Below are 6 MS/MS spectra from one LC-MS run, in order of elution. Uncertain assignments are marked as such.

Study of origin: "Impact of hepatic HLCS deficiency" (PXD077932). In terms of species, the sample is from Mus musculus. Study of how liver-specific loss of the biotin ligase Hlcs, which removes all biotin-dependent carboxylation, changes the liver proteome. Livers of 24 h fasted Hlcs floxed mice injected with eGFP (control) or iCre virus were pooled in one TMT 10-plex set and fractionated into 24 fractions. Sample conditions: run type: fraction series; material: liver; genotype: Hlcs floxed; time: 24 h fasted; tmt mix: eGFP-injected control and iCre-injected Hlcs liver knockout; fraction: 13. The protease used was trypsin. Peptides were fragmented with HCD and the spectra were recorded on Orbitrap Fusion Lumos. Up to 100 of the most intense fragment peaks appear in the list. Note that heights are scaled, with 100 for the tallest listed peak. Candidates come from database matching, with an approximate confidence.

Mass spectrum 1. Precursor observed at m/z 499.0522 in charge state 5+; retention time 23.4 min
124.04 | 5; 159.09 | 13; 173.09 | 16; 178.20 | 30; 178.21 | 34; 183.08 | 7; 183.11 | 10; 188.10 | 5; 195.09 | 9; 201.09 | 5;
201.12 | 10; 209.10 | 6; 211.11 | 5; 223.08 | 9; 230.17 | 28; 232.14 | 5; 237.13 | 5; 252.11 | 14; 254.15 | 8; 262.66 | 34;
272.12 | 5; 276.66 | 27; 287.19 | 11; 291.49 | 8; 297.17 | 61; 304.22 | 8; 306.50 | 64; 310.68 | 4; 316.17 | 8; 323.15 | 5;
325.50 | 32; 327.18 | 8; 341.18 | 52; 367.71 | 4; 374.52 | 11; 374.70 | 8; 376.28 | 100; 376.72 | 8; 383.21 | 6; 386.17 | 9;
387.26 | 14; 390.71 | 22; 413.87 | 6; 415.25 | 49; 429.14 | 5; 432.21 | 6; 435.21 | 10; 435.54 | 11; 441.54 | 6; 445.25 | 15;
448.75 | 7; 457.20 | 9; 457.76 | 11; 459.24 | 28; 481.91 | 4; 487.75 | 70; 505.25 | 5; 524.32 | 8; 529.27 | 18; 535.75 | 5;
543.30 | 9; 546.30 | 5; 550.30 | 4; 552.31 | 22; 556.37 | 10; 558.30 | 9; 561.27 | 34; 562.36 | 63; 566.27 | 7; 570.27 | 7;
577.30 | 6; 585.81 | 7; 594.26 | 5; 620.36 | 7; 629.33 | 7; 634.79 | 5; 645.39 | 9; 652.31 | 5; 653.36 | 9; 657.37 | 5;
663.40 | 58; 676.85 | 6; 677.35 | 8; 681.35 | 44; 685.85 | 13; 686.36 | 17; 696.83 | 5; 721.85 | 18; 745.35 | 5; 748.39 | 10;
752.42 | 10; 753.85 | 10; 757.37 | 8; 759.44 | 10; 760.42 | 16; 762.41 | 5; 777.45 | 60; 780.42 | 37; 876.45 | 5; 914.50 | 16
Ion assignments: y1 +K[+229.1629] (376.28) | y2 +W (562.36) | y3 +T (663.40) | y4 +N (777.45) | y5 +H (914.50) | y5++ (457.76) | y7++ +NA (550.30) | y8++ +A (585.81) | y9++ +S (629.33) | y10++ +P[+15.9949] (685.85) | b1 +[+229.1629]-G (287.19) | b2 +Q (415.25) | b3 +H (552.31) | b3++ (276.66) | b4 +E (681.35) | b4++ (341.18) | b5 +V (780.42) | b5++ (390.71) | b6++ +H (459.24) | b6+++ (306.50) | b7++ +G (487.75) | b7+++ (325.50) | b8++ +M[+15.9949] (561.27) | b8+++ (374.52) | b11++ +P[+15.9949]SA (696.83) | b12++ +N (753.85) | y3-H2O (645.39) | y4-H2O (759.44) | y4-NH3 (760.42) | y5-H2O++ (448.75) | y8-NH3++ (577.30) | y10-H2O++ (676.85) | y10-NH3++ (677.35) | b5-H2O (762.41) | b10-H2O++ (652.31) | a2 (387.26) | a3 (524.32) | a4 (653.36) | a5 (752.42) | P[+15.9949]S-CO internal (173.09) | P[+15.9949]S-H2O internal (183.08) | HG internal (195.09) | P[+15.9949]S internal (201.09) | AH internal (209.10) | VH internal (237.13) | HN internal (252.11) | P[+15.9949]SA internal (272.12) | NAH internal (323.15) | P[+15.9949]SAN internal (386.17) | P[+15.9949]SANA internal (457.20) | P[+15.9949]SANAH internal (594.26) | immonium W (159.09) | cleaved tag (230.17) | y10++ 13C (686.36)
Possible peptides: {"[+229.1629]-GQHEVHGM[+15.9949]P[+15.9949]SANAHNTWK[+229.1629]": 0.90}

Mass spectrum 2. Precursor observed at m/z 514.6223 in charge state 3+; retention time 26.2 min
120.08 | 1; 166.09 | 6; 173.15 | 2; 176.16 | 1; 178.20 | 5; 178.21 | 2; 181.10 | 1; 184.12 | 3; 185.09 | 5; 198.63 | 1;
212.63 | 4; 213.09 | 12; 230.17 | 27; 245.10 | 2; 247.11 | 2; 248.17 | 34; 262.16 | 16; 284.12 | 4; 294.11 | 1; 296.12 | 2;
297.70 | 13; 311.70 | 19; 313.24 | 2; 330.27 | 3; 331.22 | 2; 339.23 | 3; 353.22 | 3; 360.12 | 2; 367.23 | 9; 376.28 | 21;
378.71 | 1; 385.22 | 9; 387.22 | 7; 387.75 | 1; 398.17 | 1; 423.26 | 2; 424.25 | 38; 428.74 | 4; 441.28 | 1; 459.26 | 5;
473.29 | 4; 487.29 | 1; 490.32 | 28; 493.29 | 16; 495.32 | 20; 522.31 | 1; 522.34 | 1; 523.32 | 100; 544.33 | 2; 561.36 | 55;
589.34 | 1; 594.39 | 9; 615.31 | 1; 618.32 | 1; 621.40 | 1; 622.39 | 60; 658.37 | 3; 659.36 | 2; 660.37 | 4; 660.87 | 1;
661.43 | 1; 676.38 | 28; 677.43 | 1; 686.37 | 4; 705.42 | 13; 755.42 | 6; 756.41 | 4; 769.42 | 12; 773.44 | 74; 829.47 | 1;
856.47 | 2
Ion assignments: y1 +K[+229.1629] (376.28) | y2 +N (490.32) | y3 +A (561.36) | y4 +D (676.38) | y5 +P (773.44) | y5++ (387.22) | b1 +[+229.1629]-H (367.23) | b1++ (184.12) | b2 +G (424.25) | b2++ (212.63) | b3 +V (523.32) | b3++ (262.16) | b4 +V (622.39) | b4++ (311.70) | b5 +M[+15.9949] (769.42) | b5++ (385.22) | y2-NH3 (473.29) | y3-NH3 (544.33) | y4-H2O (658.37) | y4-NH3 (659.36) | y5-H2O (755.42) | y5-NH3 (756.41) | y5-NH3++ (378.71) | y6-CH4SO (856.47) | b5-CH4SO (705.42) | a1 (339.23) | a3 (495.32) | a4 (594.39) | parent-CH4SO+++ (493.29) | PD-CO internal (185.09) | PD internal (213.09) | M[+15.9949]P internal (245.10) | VM[+15.9949] internal (247.11) | PDA internal (284.12) | M[+15.9949]PD internal (360.12) | PDAN internal (398.17) | cleaved tag (230.17)
Possible peptides: {"[+229.1629]-HGVVM[+15.9949]PDANK[+229.1629]": 0.99}

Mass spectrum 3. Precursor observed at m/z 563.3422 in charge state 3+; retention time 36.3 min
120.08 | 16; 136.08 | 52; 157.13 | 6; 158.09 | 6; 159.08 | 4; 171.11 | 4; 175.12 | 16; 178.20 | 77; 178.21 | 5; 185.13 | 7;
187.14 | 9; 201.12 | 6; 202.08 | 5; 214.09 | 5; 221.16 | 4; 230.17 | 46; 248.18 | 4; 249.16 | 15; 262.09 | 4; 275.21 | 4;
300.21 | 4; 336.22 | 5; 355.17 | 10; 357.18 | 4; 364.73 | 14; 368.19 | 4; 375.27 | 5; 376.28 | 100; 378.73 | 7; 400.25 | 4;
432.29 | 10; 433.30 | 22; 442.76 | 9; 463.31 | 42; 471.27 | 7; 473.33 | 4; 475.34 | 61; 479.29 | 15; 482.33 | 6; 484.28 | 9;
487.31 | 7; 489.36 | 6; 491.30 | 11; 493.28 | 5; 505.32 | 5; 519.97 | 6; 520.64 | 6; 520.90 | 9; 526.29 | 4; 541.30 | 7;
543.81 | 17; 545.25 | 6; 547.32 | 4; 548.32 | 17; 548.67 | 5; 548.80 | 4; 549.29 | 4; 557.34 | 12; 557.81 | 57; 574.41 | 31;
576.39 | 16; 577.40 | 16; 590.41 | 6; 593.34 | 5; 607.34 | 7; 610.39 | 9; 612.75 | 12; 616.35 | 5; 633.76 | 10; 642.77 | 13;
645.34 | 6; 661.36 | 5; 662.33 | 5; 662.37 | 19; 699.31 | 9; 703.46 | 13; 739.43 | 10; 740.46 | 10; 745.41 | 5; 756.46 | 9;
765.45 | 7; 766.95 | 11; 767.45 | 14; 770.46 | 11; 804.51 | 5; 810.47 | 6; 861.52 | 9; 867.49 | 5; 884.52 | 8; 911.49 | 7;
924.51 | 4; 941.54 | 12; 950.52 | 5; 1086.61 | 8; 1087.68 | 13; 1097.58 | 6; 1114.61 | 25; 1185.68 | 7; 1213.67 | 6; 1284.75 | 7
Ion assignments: y1 +K[+229.1629] (376.28) | y2 +V (475.34) | y3 +V (574.41) | y4 +E (703.46) | y5 +T (804.51) | y6 +G (861.52) | b4 (756.46) | b4++ (378.73) | b6 +AG (884.52) | b6++ (442.76) | b7++ +T (493.28) | b8 +E (1114.61) | b8++ (557.81) | b9 +V (1213.67) | b9++ (607.34) | y10-H2O (1284.75) | b2-NH3 (482.33) | b3-NH3 (610.39) | b4-NH3 (739.43) | b5-NH3 (810.47) | b6-NH3 (867.49) | b7-H2O++ (484.28) | b8-NH3 (1097.58) | b8-H2O++ (548.80) | b8-NH3++ (549.29) | a8 (1086.61) | a9 (1185.68) | parent-H2O+++ (557.34) | cleaved tag (230.17)
Possible peptides: {"[+229.1629]-RIQEAGTEVVK[+229.1629]": 0.99}

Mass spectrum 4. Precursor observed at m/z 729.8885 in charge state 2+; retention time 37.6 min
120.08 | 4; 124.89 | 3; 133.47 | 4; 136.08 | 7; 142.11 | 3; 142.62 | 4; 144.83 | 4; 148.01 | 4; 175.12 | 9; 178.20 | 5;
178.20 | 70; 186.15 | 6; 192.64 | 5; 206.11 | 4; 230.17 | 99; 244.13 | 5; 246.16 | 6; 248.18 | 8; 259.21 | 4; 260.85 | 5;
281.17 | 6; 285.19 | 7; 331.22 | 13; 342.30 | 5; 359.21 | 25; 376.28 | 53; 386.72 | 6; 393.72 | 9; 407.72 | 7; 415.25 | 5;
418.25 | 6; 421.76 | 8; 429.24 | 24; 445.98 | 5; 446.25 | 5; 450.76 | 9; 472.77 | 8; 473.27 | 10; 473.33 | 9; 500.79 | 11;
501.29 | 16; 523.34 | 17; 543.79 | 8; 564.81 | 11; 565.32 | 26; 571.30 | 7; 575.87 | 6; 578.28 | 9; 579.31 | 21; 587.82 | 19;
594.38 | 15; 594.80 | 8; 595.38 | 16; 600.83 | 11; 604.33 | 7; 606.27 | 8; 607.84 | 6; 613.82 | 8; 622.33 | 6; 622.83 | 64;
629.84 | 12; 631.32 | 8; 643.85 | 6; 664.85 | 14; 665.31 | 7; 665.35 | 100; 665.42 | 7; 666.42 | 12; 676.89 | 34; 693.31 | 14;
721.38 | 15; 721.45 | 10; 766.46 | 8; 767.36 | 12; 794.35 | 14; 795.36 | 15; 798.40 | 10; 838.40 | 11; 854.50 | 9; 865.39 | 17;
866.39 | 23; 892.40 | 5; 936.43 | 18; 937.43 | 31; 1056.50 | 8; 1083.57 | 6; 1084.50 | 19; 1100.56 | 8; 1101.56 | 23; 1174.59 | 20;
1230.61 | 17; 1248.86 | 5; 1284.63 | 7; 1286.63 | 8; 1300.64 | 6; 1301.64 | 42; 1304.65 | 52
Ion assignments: y1 +K[+229.1629] (376.28) | y2 +F (523.34) | y3 +A (594.38) | y4 +A (665.42) | y5 +T (766.46) | y8 +SC[+57.0215]S (1100.56) | b1 +[+229.1629]-E (359.21) | b2 +S (446.25) | b3 +C[+57.0215] (606.27) | b4 +S (693.31) | b5 +T (794.35) | b6 +A (865.39) | b7 +A (936.43) | a1 (331.22) | a2 (418.25) | a3 (578.28) | a4 (665.31) | immonium F (120.08) | cleaved tag (230.17)
Possible peptides: {"[+229.1629]-ESC[+57.0215]STAAFK[+229.1629]": 0.99}

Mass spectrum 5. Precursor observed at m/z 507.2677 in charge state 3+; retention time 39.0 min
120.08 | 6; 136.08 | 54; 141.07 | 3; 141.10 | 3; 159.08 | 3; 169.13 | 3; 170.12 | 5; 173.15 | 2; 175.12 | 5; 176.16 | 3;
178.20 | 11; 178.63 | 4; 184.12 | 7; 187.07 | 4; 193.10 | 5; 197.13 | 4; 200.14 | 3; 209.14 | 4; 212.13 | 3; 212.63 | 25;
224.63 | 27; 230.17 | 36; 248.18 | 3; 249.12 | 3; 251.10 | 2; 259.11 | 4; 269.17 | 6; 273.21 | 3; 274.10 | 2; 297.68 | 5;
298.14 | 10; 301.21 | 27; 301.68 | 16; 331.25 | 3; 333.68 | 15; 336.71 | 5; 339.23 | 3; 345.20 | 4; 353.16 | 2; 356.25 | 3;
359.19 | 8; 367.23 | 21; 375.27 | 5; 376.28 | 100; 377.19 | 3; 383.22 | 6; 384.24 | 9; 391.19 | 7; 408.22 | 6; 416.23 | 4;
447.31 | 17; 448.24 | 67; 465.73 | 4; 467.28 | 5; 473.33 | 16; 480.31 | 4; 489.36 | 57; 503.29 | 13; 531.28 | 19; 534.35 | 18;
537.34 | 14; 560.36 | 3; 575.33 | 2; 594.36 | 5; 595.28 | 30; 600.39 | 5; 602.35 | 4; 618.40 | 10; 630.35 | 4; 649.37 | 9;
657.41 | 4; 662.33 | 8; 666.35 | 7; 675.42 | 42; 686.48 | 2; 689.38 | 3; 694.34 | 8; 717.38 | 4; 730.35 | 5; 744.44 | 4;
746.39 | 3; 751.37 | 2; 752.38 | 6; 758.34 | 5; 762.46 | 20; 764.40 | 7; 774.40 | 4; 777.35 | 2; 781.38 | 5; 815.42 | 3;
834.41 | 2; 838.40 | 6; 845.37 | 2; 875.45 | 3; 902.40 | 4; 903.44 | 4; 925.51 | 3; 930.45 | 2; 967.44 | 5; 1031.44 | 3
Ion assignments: y1 +K[+229.1629] (376.28) | y2 +L (489.36) | y3 +E (618.40) | y4 +G (675.42) | y5 +S (762.46) | y6 +Y (925.51) | b1 +[+229.1629]-A (301.21) | b3 +MM[+31.9898] (595.28) | b4 +Y (758.34) | b5 +S (845.37) | b6 +G (902.40) | b7 +E (1031.44) | y3-H2O (600.39) | y4-H2O (657.41) | y5-H2O (744.44) | a1 (273.21) | a4 (730.35) | SGE internal (274.10) | immonium Y (136.08) | cleaved tag (230.17)
Possible peptides: {"[+229.1629]-AMM[+31.9898]YSGELK[+229.1629]": 0.45, "[+229.1629]-AM[+31.9898]MYSGELK[+229.1629]": 0.30, "[+229.1629]-SMM[+15.9949]YSGELK[+229.1629]": 0.15}

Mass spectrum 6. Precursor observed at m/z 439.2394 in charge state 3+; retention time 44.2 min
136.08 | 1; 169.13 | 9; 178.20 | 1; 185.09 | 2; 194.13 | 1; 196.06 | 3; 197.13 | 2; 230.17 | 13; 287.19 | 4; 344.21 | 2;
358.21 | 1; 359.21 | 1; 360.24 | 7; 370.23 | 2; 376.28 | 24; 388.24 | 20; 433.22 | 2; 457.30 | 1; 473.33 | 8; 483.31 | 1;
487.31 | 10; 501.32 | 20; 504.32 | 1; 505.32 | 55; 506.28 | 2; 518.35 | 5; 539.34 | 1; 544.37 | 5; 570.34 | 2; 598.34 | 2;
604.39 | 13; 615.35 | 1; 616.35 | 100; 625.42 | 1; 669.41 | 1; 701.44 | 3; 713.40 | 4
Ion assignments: y1 +K[+229.1629] (376.28) | y2 +Y (539.34) | b3 +RFE (433.22) | immonium Y (136.08) | cleaved tag (230.17)
Possible peptides: {"RFEIAC[+57.0215]YK[+229.1629]": 0.40}